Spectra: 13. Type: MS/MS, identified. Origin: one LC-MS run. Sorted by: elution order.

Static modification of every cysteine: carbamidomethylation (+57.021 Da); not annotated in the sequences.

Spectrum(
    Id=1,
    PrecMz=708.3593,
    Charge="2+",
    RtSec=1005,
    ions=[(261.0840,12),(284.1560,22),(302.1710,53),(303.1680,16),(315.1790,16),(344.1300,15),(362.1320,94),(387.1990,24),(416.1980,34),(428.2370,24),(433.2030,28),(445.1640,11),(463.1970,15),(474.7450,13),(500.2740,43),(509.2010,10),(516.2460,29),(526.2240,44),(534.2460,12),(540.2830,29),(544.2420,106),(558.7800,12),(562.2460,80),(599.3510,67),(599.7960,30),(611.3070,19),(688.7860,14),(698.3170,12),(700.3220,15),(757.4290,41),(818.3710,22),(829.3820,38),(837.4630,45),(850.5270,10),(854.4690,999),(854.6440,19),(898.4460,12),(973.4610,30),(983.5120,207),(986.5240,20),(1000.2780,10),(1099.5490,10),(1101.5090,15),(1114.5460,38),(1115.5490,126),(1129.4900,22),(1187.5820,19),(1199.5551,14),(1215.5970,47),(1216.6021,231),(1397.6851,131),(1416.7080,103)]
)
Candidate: TVTMEPGTVGQAPK (99%)
Modifications: none
Elemental formula: C60H102N16O21S
Order not fixed by the main ion series: T1-V2, G7-T8, A12-K14
Explained peaks:
284.1560 b3-H2O
302.1710 b3
433.2030 b4
500.2740 y5
544.2420 b5-H2O
562.2460 b5
599.3510 y6
599.7960 y12-NH3++
698.3170 b7-H2O
757.4290 y8
837.4630 y9-NH3
854.4690 y9
898.4460 b9-H2O
973.4610 b10
983.5120 y10
1101.5090 b11
1114.5460 y11
1215.5970 y12

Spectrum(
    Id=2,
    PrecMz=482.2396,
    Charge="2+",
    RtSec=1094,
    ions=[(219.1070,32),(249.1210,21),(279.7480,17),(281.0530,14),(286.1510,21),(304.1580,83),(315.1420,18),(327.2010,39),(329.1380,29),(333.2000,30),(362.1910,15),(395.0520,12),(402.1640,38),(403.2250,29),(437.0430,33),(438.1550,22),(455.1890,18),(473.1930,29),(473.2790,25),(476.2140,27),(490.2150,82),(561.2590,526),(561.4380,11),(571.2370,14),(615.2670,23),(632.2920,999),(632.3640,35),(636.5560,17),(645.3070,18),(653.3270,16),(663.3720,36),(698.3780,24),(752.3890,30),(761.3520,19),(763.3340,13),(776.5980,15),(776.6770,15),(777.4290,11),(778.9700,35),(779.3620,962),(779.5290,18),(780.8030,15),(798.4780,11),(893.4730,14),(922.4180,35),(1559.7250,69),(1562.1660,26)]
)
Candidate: ALFAAADER (95%)
Modifications: none
Elemental formula: C42H66N12O14
Order not fixed by the main ion series: A1-L2, A5-D7, E8-R9
Explained peaks:
286.1510 y2-H2O
304.1580 y2
402.1640 y3-NH3
473.1930 y4-NH3
561.2590 y5
615.2670 y6-NH3
632.2920 y6
761.3520 y7-H2O
779.3620 y7

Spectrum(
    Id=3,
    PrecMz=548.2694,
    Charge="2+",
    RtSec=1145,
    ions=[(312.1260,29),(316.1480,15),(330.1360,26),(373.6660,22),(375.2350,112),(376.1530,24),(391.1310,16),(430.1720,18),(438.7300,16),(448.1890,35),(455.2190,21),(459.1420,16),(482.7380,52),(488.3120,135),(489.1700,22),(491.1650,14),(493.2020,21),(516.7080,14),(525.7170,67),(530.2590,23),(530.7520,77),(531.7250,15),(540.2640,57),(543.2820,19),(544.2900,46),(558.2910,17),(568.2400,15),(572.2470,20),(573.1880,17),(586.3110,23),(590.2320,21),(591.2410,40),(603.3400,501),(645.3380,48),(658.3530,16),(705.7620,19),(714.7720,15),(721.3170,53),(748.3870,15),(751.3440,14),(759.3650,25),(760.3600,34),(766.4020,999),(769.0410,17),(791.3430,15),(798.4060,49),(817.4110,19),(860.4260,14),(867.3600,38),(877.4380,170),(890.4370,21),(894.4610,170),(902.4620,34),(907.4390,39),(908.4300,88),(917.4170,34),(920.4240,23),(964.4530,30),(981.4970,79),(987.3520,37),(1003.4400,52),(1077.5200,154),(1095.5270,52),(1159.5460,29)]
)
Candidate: GGSQYDLSIR (99%)
Modifications: none
Elemental formula: C46H74N14O17
Order not fixed by the main ion series: S8-R10
Explained peaks:
312.1260 b4-H2O
316.1480 int(DLS)
330.1360 b4
375.2350 y3
438.7300 y7-H2O++
482.7380 y8-NH3++
488.3120 y4
493.2020 b5
586.3110 y5-NH3
590.2320 b6-H2O
603.3400 y5
721.3170 b7
748.3870 y6-H2O
766.4020 y6
877.4380 y7-NH3
894.4610 y7
964.4530 y8-NH3
981.4970 y8
1095.5270 prec

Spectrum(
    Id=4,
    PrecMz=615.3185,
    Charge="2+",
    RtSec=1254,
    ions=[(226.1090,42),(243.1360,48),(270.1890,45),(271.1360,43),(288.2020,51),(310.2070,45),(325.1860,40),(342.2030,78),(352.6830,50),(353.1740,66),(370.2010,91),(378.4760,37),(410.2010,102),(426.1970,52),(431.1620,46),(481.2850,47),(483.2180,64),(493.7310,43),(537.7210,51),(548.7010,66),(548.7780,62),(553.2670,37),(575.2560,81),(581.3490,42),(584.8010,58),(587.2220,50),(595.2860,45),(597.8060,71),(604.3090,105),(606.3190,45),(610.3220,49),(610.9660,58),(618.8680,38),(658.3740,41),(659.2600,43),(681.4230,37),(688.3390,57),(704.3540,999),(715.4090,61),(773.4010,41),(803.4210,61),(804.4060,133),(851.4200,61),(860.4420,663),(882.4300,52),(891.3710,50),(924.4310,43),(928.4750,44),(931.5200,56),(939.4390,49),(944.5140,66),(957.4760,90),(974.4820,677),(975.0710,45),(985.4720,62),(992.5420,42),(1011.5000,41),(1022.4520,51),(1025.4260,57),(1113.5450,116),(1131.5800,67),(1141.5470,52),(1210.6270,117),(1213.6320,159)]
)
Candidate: VGVNGVTEADLR (90%)
Modifications: none
Elemental formula: C51H88N16O19
Order not fixed by the main ion series: V1-V3, T7-D10, L11-R12
Explained peaks:
270.1890 y2-H2O
288.2020 y2
352.6830 y6++
410.2010 b5-NH3
606.3190 prec-H2O++
610.3220 b7-NH3
704.3540 y6
803.4210 y7
860.4420 y8
924.4310 b10-H2O
974.4820 y9
1113.5450 y11-NH3

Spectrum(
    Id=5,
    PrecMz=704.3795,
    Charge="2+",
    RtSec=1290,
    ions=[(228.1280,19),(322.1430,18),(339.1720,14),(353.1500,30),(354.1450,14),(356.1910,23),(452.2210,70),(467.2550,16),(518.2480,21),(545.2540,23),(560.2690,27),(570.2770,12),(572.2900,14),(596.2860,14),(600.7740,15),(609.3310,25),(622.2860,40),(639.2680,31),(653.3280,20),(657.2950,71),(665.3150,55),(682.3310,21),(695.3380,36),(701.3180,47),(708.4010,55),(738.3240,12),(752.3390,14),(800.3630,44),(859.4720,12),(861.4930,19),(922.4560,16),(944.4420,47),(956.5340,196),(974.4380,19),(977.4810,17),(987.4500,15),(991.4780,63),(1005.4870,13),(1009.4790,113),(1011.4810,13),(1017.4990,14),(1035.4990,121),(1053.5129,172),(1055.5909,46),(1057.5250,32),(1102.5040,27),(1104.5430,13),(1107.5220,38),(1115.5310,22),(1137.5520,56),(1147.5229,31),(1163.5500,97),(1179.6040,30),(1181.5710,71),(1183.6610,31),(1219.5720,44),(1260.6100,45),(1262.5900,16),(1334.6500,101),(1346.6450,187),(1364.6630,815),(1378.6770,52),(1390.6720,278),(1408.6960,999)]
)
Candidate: SHQVPITDVLGNK (90%)
Modifications: none
Elemental formula: C61H102N18O20
Order not fixed by the main ion series: S1-H2, I6-V9, L10-K13
Explained peaks:
353.1500 b3
452.2210 b4
859.4720 y8
956.5340 y9
977.4810 b9
1055.5909 y10
1183.6610 y11

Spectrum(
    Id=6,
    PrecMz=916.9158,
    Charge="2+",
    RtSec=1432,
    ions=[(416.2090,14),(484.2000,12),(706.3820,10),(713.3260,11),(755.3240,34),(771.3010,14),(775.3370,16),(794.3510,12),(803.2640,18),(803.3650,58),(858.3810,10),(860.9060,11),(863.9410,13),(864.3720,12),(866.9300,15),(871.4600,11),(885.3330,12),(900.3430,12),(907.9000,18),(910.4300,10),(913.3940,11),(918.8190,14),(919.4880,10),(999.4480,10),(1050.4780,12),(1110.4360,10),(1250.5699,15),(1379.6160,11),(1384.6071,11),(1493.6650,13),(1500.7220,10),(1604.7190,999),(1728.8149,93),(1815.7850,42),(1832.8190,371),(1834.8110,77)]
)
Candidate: DIPQEEADTESLDATAK (90%)
Modifications: none
Elemental formula: C75H121N19O34
Order not fixed by the main ion series: D1-I2, P3-Q4, E6-A7, D8-K17
Explained peaks:
484.2000 int(PQEE)
794.3510 y15-NH3++
907.9000 prec-H2O++
1050.4780 y10
1250.5699 y12
1379.6160 y13
1604.7190 y15

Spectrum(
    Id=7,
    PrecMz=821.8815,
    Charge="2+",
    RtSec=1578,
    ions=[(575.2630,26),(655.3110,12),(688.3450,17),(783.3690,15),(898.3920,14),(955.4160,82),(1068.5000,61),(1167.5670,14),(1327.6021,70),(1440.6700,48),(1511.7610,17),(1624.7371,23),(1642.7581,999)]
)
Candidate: MAICVLGDQHDIDR (99%)
Modifications: only the fixed ones
Elemental formula: C67H111N21O23S2
Order not fixed by the main ion series: M1-A2, H10-R14
Explained peaks:
575.2630 b5
655.3110 y5
688.3450 b6
783.3690 y6
898.3920 y7
955.4160 y8
1068.5000 y9
1167.5670 y10
1327.6021 y11
1440.6700 y12
1642.7581 prec

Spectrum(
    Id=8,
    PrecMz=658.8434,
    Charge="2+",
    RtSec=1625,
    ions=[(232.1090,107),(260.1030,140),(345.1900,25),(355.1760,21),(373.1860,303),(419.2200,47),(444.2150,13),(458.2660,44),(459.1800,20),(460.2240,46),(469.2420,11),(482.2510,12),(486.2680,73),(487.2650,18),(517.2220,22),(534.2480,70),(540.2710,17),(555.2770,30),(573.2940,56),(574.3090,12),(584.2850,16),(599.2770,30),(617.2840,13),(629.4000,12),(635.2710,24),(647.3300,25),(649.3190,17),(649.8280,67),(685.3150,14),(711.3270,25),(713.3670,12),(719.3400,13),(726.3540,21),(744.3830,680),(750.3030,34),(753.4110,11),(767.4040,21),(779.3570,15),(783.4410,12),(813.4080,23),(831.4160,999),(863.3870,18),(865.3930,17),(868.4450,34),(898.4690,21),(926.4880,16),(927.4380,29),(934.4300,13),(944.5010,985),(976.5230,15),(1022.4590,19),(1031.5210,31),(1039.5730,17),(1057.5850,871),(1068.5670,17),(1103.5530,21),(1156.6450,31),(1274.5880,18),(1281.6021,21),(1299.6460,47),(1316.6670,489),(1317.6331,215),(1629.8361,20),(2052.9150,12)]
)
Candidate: CVIISPLDNGTK (99%)
Modifications: only the fixed ones
Elemental formula: C56H97N15O19S
Order not fixed by the main ion series: N9-K12
Explained peaks:
232.1090 a2
260.1030 b2
345.1900 a3
355.1760 b3-H2O
373.1860 b3
419.2200 y4
486.2680 b4
517.2220 y5-NH3
534.2480 y5
573.2940 b5
647.3300 y6
649.8280 prec-H2O++
744.3830 y7
783.4410 b7
813.4080 y8-H2O
831.4160 y8
898.4690 b8
926.4880 y9-H2O
944.5010 y9
1039.5730 y10-H2O
1057.5850 y10
1156.6450 y11

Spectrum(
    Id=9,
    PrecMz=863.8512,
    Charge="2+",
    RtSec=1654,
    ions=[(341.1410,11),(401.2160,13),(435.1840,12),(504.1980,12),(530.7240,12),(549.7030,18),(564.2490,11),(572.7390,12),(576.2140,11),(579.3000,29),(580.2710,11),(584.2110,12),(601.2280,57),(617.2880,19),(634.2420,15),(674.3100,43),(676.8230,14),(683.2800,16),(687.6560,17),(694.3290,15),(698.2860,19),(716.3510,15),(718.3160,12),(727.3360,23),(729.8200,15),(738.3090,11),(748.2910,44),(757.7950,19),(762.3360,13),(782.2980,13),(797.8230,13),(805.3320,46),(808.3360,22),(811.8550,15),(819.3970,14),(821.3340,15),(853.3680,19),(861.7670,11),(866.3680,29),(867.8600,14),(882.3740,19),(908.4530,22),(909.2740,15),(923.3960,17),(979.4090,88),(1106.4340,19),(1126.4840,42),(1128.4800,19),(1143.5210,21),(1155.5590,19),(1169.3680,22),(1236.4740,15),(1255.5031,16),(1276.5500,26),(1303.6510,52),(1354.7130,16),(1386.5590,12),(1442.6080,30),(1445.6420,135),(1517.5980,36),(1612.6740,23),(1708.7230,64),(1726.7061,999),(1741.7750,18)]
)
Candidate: NPEMEFGTAEEDAMR (99%)
Modifications: none
Elemental formula: C70H107N19O28S2
Order not fixed by the main ion series: P2-E3, A9-E10, E11-R15
Explained peaks:
341.1410 b3
584.2110 b5-NH3
601.2280 b5
748.2910 b6
797.8230 y14-H2O++
805.3320 b7
821.3340 y7
979.4090 y9
1106.4340 b10
1126.4840 y10
1255.5031 y11
1386.5590 y12
1612.6740 y14

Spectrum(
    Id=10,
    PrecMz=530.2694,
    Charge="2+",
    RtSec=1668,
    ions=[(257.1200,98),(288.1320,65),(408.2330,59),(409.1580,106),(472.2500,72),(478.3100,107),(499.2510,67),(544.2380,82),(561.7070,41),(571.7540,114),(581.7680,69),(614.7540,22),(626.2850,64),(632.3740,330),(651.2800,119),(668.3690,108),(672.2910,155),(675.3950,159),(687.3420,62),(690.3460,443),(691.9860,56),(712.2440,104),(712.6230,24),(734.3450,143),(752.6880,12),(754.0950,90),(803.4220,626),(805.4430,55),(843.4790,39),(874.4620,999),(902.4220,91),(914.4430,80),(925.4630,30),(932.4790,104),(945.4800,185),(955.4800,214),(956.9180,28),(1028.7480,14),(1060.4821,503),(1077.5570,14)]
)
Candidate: NAALEWIDK (95%)
Modifications: none
Elemental formula: C48H74N12O15
Order not fixed by the main ion series: W6-K9
Explained peaks:
257.1200 b3
499.2510 b5
544.2380 int(EWID)
690.3460 y5
803.4220 y6
874.4620 y7
945.4800 y8

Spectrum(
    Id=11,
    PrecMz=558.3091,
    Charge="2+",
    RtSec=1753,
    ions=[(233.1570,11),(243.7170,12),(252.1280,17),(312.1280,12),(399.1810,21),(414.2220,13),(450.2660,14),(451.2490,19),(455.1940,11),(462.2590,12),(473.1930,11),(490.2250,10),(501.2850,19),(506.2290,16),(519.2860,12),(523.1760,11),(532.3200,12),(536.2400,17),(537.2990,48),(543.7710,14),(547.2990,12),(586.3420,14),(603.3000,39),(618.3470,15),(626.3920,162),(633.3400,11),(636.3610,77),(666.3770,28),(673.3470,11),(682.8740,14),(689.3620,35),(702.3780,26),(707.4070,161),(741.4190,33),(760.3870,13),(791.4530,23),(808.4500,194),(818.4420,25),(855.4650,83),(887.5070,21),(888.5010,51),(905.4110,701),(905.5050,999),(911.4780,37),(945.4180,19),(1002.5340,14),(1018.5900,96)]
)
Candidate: LFNDPQLLR (90%)
Modifications: none
Elemental formula: C51H82N14O14
Order not fixed by the main ion series: P5-R9
Explained peaks:
473.1930 b4-NH3
490.2250 b4
626.3920 y5
741.4190 y6
855.4650 y7
1002.5340 y8

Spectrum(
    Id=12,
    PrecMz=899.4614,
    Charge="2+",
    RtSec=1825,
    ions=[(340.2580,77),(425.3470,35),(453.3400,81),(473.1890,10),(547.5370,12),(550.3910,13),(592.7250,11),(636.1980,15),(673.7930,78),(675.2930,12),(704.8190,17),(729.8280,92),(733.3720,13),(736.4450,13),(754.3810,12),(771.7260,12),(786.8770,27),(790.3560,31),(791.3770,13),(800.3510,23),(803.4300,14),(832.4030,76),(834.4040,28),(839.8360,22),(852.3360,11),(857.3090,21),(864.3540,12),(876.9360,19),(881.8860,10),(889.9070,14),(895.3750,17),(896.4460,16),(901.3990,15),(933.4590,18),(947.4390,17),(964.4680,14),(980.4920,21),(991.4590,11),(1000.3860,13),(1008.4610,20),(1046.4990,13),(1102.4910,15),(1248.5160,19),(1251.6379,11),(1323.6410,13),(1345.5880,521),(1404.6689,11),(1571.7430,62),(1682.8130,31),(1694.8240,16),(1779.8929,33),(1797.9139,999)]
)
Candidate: LIILPGEDDPSTPSTSR (90%)
Modifications: none
Elemental formula: C77H128N20O29
Order not fixed by the main ion series: G6-E7, P10-T12, P13-R17
Explained peaks:
340.2580 b3
425.3470 a4
453.3400 b4
550.3910 b5
729.8280 y14++
736.4450 b7
832.4030 y8
834.4040 y16-NH3++
947.4390 y9
1248.5160 y12
1251.6379 b12
1345.5880 y13
1571.7430 y15
1797.9139 prec

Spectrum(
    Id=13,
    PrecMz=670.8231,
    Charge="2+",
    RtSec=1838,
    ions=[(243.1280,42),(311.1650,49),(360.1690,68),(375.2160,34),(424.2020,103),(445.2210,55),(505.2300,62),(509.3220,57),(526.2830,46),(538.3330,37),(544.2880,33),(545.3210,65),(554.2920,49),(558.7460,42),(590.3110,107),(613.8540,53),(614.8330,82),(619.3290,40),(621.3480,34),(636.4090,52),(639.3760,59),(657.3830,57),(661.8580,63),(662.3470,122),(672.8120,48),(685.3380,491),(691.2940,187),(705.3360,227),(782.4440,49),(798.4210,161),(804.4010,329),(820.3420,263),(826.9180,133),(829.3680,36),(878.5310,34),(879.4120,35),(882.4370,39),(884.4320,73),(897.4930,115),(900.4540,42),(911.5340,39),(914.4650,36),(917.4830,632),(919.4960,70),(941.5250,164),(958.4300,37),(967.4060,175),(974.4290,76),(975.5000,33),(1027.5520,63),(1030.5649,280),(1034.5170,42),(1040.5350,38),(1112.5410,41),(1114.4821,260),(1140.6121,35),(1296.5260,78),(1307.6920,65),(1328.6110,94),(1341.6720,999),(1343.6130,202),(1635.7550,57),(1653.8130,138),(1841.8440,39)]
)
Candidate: LIFFEGEGSGER (90%)
Modifications: none
Elemental formula: C60H89N15O20
Order not fixed by the main ion series: G6-E7, G8-R12
Explained peaks:
505.2300 y5
691.2940 y7
820.3420 y8
967.4060 y9
1114.4821 y10
Further peaks fit a co-eluting peptide: NPVILVDACAIR/2 at m/z 670.86, with b6 636.4090, y6 705.3360, y7 804.4010, y8 917.4830, y9 1030.5649

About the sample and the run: The sample material stems from Periconia digitata. Sample details: strain: Y3 (CNCM I-4278); material: mycelium. The sample was digested using trypsin. Instrument used: timsTOF Pro.